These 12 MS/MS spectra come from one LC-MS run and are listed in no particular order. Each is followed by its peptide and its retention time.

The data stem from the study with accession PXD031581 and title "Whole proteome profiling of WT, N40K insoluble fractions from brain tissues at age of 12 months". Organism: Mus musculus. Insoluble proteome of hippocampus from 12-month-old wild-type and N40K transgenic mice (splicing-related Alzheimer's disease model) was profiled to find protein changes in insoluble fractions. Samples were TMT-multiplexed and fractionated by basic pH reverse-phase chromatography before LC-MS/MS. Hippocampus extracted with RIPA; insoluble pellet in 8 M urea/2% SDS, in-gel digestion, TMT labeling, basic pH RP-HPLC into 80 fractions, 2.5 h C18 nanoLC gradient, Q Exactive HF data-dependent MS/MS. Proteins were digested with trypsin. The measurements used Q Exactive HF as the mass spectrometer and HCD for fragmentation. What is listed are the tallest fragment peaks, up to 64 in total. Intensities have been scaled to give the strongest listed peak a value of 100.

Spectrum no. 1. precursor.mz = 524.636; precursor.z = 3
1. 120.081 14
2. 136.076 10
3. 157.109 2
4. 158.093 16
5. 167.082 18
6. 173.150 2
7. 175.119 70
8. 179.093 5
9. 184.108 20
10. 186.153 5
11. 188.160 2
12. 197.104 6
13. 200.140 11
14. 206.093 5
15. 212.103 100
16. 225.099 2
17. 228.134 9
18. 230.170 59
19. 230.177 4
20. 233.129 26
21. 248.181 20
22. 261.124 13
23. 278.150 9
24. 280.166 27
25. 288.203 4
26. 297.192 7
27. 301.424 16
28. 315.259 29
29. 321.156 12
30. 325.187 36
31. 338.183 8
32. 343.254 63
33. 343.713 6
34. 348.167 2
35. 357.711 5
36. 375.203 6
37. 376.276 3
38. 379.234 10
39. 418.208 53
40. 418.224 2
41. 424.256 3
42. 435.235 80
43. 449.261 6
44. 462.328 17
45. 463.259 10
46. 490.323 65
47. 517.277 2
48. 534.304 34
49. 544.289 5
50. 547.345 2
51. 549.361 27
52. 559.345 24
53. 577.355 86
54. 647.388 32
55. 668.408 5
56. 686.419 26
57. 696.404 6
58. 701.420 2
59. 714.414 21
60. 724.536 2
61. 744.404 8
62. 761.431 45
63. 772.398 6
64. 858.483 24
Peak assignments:
y1 +R 175.12
y2 +Y 338.18
y3 +P 435.24
y4 +V 534.30
y5 +I 647.39
y6 +N 761.43
y7 +P 858.48
b1 +[+229.1629]-L 343.25
b2 +F 490.32
b3 +S 577.36
b4 +H 714.41
b4(2+) 357.71
b6(2+) +PN 463.26
y1-H2O 157.11
y1-NH3 158.09
y2-NH3 321.16
y3-NH3 418.21
y4-NH3 517.28
y6-NH3 744.40
b3-H2O 559.35
b4-H2O 696.40
a1 315.26
a2 462.33
a3 549.36
a4 686.42
internal PN-CO 184.11
internal SH-CO 197.10
internal NI-CO 200.14
internal PN 212.10
internal SH 225.10
internal NI 228.13
internal PY-CO 233.13
internal PY 261.12
internal PNI 325.19
internal PNIV 424.26
imm. F 120.08
imm. Y 136.08
intact tag 230.17
Sequence: [+229.1629]-LFSHPNIVPYR, probability 99%
RT (min): 56.3

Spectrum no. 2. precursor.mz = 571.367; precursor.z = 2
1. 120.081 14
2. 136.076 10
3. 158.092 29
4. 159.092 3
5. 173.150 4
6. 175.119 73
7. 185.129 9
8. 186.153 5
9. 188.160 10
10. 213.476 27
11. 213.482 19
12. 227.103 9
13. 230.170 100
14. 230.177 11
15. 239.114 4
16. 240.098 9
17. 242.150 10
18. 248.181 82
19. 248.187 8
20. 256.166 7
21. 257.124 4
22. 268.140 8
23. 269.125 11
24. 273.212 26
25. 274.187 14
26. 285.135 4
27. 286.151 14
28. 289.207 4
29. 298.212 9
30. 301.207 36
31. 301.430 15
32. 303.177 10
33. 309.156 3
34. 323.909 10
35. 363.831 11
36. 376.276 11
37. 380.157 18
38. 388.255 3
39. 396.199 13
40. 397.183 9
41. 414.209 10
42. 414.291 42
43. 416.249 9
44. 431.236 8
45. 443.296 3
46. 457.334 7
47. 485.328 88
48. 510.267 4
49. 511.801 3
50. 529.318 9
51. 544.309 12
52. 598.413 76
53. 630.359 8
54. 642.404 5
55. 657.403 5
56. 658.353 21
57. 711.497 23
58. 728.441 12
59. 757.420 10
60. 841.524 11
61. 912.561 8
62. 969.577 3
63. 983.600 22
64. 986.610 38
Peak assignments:
y1 +R 175.12
y2 +Q 303.18
y3 +Q 431.24
y5 +LL 657.40
y6 +A 728.44
y7 +L 841.52
b1 +[+229.1629]-A 301.21
b2 +L 414.29
b3 +A 485.33
b4 +L 598.41
b5 +L 711.50
y1-NH3 158.09
y2-NH3 286.15
y3-NH3 414.21
a1 273.21
a3 457.33
internal LA 185.13
internal LQ 242.15
internal QQ 257.12
internal LAL 298.21
intact tag 230.17
Sequence: [+229.1629]-ALALLQQR, probability 99%
RT (min): 53.6

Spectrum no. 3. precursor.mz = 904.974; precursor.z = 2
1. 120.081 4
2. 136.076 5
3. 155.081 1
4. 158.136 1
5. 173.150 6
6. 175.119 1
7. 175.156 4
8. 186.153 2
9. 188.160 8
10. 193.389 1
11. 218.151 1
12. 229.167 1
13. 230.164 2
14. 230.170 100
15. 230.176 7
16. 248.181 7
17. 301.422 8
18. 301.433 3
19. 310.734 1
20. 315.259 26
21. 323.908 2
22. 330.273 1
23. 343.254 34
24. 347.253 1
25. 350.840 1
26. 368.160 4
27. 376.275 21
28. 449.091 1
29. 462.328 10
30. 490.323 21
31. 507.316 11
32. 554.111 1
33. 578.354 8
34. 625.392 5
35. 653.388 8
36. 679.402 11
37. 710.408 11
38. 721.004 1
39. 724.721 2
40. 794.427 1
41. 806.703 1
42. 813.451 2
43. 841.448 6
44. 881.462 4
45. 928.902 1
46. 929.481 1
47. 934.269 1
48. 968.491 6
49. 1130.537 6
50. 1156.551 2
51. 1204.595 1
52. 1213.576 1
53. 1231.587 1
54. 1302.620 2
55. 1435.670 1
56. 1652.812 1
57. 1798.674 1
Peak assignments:
y1 +K[+229.1629] 376.28
y2 +M 507.32
y3 +A 578.35
y4 +T 679.40
y5 +D 794.43
y6 +S 881.46
y7 +S 968.49
y9 +GM 1156.55
b1 +[+229.1629]-L 343.25
b2 +F 490.32
b3 +Y 653.39
b4 +G 710.41
b5 +M 841.45
b8 +SSD 1130.54
b9 +T 1231.59
b10 +A 1302.62
b9-H2O 1213.58
a1 315.26
a2 462.33
a3 625.39
a5 813.45
internal FYG 368.16
imm. F 120.08
imm. Y 136.08
intact tag 230.17
Sequence: [+229.1629]-LFYGMSSDTAMK[+229.1629], probability 99%
RT (min): 74.0

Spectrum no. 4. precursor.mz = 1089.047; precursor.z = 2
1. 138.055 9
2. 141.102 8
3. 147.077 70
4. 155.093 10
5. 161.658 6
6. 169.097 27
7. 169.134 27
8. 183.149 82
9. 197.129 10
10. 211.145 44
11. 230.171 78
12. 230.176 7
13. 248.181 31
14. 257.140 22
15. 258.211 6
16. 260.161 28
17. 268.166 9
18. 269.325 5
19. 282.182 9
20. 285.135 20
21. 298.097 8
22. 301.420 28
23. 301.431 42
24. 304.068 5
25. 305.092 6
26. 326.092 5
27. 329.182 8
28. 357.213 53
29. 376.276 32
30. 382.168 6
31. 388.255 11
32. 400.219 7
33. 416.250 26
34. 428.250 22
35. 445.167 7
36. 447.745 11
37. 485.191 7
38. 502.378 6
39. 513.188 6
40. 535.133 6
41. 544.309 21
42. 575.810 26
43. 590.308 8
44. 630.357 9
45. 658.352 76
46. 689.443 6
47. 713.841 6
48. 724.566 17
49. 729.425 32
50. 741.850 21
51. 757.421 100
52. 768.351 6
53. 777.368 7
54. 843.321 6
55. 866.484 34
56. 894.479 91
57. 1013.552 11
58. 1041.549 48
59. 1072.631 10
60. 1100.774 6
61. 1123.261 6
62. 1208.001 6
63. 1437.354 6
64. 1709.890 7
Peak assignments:
y1 +Q 147.08
y2 +L 260.16
y3 +P 357.21
y4 +A 428.25
b1 +[+229.1629]-W 416.25
b2 +Q 544.31
b3 +N 658.35
b4 +V 757.42
b5 +H 894.48
b6 +F 1041.55
b10(2+) 741.85
b11(2+) +A 777.37
a1 388.26
a3 630.36
a4 729.43
a5 866.48
a6 1013.55
internal AP-CO 141.10
internal AP 169.10
internal PV-CO 169.13
internal PL-CO 183.15
internal PV 197.13
internal PL 211.15
internal HF-CO 257.14
internal APV 268.17
internal APL 282.18
internal HF 285.14
internal HC[+57.0215] 298.10
internal C[+57.0215]SG 305.09
internal FHC[+57.0215] 445.17
intact tag 230.17
Sequence: [+229.1629]-WQNVHFHC[+57.0215]SGAPVAPLQ, probability 99%
RT (min): 57.9

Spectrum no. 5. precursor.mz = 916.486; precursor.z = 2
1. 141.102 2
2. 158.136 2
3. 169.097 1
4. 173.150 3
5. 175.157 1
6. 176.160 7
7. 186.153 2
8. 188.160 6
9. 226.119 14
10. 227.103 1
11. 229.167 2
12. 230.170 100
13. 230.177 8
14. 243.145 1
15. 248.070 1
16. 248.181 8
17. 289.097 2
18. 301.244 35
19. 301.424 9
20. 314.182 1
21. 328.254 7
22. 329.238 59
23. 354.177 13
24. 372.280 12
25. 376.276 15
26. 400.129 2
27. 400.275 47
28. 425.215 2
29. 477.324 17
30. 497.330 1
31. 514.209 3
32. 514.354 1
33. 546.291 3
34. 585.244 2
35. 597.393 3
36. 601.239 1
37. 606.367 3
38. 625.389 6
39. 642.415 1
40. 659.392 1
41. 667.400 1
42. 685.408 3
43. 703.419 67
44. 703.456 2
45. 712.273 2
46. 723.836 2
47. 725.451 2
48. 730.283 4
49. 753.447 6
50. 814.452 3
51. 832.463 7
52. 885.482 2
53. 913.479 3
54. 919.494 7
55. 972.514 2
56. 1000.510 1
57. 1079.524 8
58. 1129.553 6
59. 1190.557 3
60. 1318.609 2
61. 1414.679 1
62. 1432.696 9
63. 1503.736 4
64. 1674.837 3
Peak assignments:
y1 +K[+229.1629] 376.28
y2 +T 477.32
y3 +E 606.37
y4 +P 703.42
y5 +E 832.46
y6 +S 919.49
y7 +C[+57.0215] 1079.52
y10 +PQQ 1432.70
y11 +A 1503.74
b1 +[+229.1629]-V 329.24
b2 +A 400.28
b3 +P 497.33
b4 +Q 625.39
b5 +Q 753.45
b6 +C[+57.0215] 913.48
b7 +S 1000.51
b8 +E 1129.55
y4-H2O 685.41
y5-H2O 814.45
y8-NH3 1190.56
y9-NH3 1318.61
y10-H2O 1414.68
a1 301.24
a2 372.28
a4 597.39
a5 725.45
a6 885.48
a7 972.51
internal AP-CO 141.10
internal AP 169.10
internal PQ 226.12
internal EP 227.10
internal C[+57.0215]S 248.07
internal QC[+57.0215] 289.10
internal PQQ 354.18
internal APQQ 425.22
internal PQQC[+57.0215] 514.21
internal PQQC[+57.0215]S 601.24
internal PQQC[+57.0215]SE 730.28
intact tag 230.17
Sequence: [+229.1629]-VAPQQC[+57.0215]SEPETK[+229.1629], probability 99%
RT (min): 27.5

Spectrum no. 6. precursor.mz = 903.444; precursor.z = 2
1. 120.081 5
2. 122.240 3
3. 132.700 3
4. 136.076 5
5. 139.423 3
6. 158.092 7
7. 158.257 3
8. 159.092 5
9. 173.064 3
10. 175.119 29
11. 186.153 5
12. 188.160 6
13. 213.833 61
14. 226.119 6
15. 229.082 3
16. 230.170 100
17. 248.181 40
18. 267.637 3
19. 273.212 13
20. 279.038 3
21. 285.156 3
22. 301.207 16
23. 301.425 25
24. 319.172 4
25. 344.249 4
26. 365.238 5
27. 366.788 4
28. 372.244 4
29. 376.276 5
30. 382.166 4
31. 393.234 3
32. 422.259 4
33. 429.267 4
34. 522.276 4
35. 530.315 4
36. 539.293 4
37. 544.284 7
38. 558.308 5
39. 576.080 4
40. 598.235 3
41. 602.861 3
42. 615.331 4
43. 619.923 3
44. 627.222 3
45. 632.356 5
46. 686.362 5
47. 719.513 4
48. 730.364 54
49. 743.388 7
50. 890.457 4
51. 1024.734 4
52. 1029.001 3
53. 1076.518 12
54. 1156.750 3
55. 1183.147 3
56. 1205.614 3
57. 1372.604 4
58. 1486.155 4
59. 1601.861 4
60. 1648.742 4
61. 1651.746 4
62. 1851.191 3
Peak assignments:
y1 +R 175.12
y3 +GS 319.17
y5 +PQ 544.28
y6 +W 730.36
b1 +[+229.1629]-A 301.21
b2 +A 372.24
b3 +G 429.27
b4 +E 558.31
b5 +G 615.33
b6 +Q 743.39
b7 +F 890.46
b9 +AD 1076.52
y1-NH3 158.09
a1 273.21
a2 344.25
a4 530.32
imm. F 120.08
imm. W 159.09
intact tag 230.17
Sequence: [+229.1629]-AAGEGQFADWPQGSR, probability 99%
RT (min): 43.9

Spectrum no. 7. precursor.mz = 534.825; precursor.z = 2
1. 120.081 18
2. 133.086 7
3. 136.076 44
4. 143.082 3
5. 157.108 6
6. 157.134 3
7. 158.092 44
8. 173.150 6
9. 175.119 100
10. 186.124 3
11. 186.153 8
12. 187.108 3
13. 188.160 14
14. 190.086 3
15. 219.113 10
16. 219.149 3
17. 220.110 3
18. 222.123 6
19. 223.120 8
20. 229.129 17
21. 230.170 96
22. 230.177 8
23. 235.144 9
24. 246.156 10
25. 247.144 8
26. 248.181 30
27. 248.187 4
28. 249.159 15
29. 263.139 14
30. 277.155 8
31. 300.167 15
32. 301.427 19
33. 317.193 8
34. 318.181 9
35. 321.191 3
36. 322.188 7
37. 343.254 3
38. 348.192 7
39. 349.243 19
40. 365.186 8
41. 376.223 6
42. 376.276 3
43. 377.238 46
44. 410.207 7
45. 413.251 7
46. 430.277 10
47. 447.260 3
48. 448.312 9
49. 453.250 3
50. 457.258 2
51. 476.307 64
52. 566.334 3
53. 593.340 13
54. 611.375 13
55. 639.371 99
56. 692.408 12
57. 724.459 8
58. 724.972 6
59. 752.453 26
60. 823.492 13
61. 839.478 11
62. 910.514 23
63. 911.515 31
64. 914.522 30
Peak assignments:
y1 +R 175.12
y2 +A 246.16
y3 +A 317.19
y4 +I 430.28
y5 +Y 593.34
y6 +V 692.41
b1 +[+229.1629]-F 377.24
b2 +V 476.31
b3 +Y 639.37
b4 +I 752.45
b5 +A 823.49
y1-H2O 157.11
y1-NH3 158.09
y2-NH3 229.13
y3-NH3 300.17
y4-NH3 413.25
a1 349.24
a2 448.31
a3 611.38
a4 724.46
internal AA 143.08
internal VY-CO 235.14
internal YI-CO 249.16
internal VY 263.14
internal YI 277.16
internal YIA 348.19
internal VYI 376.22
internal VYIA 447.26
imm. F 120.08
imm. Y 136.08
intact tag 230.17
Sequence: [+229.1629]-FVYIAAR, probability 99%
RT (min): 51.1

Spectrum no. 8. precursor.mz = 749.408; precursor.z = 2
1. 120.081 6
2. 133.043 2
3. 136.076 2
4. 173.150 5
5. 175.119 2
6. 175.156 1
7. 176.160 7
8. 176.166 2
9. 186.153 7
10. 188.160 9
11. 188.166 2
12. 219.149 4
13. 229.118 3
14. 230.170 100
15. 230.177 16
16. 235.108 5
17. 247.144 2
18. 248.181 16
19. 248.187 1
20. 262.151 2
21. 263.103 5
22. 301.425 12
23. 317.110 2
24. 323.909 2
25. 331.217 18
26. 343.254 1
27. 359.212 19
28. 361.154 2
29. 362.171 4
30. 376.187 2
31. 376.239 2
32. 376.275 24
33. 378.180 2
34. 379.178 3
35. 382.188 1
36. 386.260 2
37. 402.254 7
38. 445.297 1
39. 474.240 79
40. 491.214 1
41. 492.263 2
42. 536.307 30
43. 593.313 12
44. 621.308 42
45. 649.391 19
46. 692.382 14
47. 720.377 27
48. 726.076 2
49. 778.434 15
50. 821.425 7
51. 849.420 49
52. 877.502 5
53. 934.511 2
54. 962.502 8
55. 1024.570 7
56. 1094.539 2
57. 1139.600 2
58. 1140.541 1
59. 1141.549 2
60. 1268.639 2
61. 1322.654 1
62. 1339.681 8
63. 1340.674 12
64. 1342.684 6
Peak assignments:
y1 +K[+229.1629] 376.28
y2 +C[+57.0215] 536.31
y3 +I 649.39
y4 +E 778.43
y5 +V 877.50
y6 +F 1024.57
y7 +D 1139.60
b1 +[+229.1629]-E 359.21
b2 +D 474.24
b3 +F 621.31
b4 +V 720.38
b5 +E 849.42
b6 +I 962.50
a1 331.22
a3 593.31
a4 692.38
a5 821.43
a6 934.51
internal FV-CO 219.15
internal VE 229.12
internal DF-CO 235.11
internal FV 247.14
internal DF 263.10
internal DFV 362.17
internal FVE 376.19
internal DFVE 491.21
imm. F 120.08
imm. C(cam) 133.04
intact tag 230.17
Sequence: [+229.1629]-EDFVEIC[+57.0215]K[+229.1629], probability 99%
RT (min): 56.2

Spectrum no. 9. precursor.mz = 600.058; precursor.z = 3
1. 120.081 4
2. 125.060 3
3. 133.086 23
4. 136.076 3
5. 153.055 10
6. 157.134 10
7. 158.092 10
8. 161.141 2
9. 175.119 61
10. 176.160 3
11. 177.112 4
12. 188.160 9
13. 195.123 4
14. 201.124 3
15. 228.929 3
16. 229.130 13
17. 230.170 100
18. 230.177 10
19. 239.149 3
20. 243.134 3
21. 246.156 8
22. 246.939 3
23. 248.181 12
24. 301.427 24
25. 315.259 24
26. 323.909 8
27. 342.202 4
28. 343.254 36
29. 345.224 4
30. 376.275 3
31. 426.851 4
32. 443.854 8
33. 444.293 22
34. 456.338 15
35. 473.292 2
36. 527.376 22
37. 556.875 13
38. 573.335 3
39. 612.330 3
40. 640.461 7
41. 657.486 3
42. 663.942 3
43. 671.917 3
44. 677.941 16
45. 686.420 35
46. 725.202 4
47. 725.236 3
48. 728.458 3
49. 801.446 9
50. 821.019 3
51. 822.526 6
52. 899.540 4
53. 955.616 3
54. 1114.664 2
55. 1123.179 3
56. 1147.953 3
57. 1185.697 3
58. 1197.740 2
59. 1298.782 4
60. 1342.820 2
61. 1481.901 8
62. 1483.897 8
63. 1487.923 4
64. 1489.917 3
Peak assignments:
y1 +R 175.12
y2 +A 246.16
y3 +V 345.22
y4 +V 444.29
y5 +E 573.34
y6 +L 686.42
y7 +D 801.45
y10 +AIK[+229.1629] 1342.82
y10(2+) 671.92
y11(2+) +I 728.46
b1 +[+229.1629]-I 343.25
b2 +I 456.34
b3 +A 527.38
b4 +I 640.46
b6(2+) +K[+229.1629]D 556.88
b8(2+) +LE 677.94
y1-NH3 158.09
y2-NH3 229.13
a1 315.26
internal LE 243.13
internal LEV 342.20
internal K[+229.1629]D 473.29
intact tag 230.17
Sequence: [+229.1629]-IIAIK[+229.1629]DLEVVAR, probability 99%
RT (min): 90.4

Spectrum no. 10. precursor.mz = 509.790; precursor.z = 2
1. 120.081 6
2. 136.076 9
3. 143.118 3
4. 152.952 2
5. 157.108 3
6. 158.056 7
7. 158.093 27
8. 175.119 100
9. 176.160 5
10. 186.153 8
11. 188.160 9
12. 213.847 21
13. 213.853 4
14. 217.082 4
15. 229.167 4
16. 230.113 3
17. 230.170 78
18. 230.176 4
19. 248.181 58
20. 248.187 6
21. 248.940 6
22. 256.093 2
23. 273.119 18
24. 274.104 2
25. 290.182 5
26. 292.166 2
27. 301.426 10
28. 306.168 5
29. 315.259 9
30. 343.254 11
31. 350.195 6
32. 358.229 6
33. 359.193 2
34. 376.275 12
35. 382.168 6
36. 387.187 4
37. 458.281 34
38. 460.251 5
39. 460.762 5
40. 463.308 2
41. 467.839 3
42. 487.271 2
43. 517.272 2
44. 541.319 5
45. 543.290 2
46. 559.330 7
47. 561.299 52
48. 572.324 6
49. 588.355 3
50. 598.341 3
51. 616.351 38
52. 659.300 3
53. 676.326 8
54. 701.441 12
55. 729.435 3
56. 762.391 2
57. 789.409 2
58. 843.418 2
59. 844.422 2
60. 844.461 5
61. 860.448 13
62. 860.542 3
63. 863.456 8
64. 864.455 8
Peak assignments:
y1 +R 175.12
y4 +GID 460.25
y5 +T 561.30
y6 +D 676.33
b1 +[+229.1629]-L 343.25
b2 +D 458.28
b3 +T 559.33
b4 +G 616.35
b5 +I 729.44
b6 +D 844.46
y1-H2O 157.11
y1-NH3 158.09
y2-NH3 273.12
y5-H2O 543.29
y6-NH3 659.30
b3-H2O 541.32
b4-H2O 598.34
a1 315.26
a4 588.36
a5 701.44
internal DT 217.08
internal DTG-H2O 256.09
internal DTG 274.10
internal DTGI 387.19
intact tag 230.17
Sequence: [+229.1629]-LDTGIDR, probability 99%
RT (min): 29.0

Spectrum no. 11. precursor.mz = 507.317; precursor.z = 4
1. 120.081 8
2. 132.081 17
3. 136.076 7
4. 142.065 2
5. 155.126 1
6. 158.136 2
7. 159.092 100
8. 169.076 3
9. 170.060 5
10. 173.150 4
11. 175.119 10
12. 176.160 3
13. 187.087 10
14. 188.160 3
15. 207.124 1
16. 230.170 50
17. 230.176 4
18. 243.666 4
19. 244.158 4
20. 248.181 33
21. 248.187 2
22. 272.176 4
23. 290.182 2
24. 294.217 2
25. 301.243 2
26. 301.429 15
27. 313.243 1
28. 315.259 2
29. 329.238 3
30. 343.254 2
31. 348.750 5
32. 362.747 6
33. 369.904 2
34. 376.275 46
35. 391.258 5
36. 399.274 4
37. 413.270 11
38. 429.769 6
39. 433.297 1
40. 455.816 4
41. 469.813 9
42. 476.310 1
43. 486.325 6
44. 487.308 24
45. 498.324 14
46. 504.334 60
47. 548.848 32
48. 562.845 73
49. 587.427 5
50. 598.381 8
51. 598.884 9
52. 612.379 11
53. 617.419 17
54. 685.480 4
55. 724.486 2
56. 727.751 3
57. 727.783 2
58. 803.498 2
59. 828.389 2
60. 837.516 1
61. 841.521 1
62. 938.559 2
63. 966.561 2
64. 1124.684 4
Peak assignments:
y1 +K[+229.1629] 376.28
y2 +Q 504.33
y3 +I 617.42
y4 +W 803.50
b1 +[+229.1629]-K[+229.1629] 587.43
b1(2+) 294.22
b2 +H 724.49
b2(2+) 362.75
b3(2+) +T 413.27
b4(2+) +L 469.81
b5(2+) +G 498.32
b6 +E 1124.68
b6(2+) 562.85
b7(2+) +V 612.38
y2-H2O 486.33
y2-NH3 487.31
y2-NH3(2+) 244.16
imm. W 159.09
intact tag 230.17
Sequence: [+229.1629]-K[+229.1629]HTLGEVWIQK[+229.1629], probability 99%
RT (min): 49.1

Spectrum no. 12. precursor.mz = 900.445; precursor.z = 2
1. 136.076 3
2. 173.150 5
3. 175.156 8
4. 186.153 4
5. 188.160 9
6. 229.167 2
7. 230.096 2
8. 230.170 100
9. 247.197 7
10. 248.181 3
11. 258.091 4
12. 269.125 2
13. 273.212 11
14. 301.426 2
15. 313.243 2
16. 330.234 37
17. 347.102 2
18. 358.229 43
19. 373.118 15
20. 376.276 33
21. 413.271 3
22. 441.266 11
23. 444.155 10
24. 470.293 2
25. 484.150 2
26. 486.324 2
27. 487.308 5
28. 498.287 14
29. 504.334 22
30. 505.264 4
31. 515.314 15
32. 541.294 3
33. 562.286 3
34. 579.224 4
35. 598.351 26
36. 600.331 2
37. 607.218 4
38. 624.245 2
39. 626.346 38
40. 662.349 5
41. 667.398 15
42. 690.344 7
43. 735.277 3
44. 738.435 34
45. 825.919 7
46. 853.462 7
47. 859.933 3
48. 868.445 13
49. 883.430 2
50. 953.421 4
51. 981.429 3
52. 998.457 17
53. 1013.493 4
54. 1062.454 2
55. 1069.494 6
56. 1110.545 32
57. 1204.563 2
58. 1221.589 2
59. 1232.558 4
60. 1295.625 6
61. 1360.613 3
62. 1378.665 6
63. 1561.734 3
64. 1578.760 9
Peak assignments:
y1 +K[+229.1629] 376.28
y2 +Q 504.33
y3 +Y 667.40
y4 +A 738.44
y5 +D 853.46
y6 +C[+57.0215] 1013.49
y7 +P 1110.55
y9 +GQ 1295.63
b1 +[+229.1629]-Q 358.23
b2 +M[+15.9949] 505.26
b3 +G 562.29
b4 +Q 690.34
b7 +PC[+57.0215]D 1062.45
y2-H2O 486.32
y2-NH3 487.31
y10-CH4SO 1378.67
b2-CH4SO 441.27
b3-CH4SO 498.29
b4-CH4SO 626.35
b6-CH4SO 883.43
b7-CH4SO 998.46
b8-CH4SO 1069.49
b9-CH4SO 1232.56
b10-CH4SO 1360.61
a1 330.23
a4 662.35
prec-CH4SO(2+) 868.45
internal C[+57.0215]DA 347.10
internal PC[+57.0215]D 373.12
internal PC[+57.0215]DA 444.16
internal PC[+57.0215]DAY 607.22
internal PC[+57.0215]DAYQ 735.28
imm. Y 136.08
intact tag 230.17
Sequence: [+229.1629]-QM[+15.9949]GQPC[+57.0215]DAYQK[+229.1629], probability 99%
RT (min): 25.7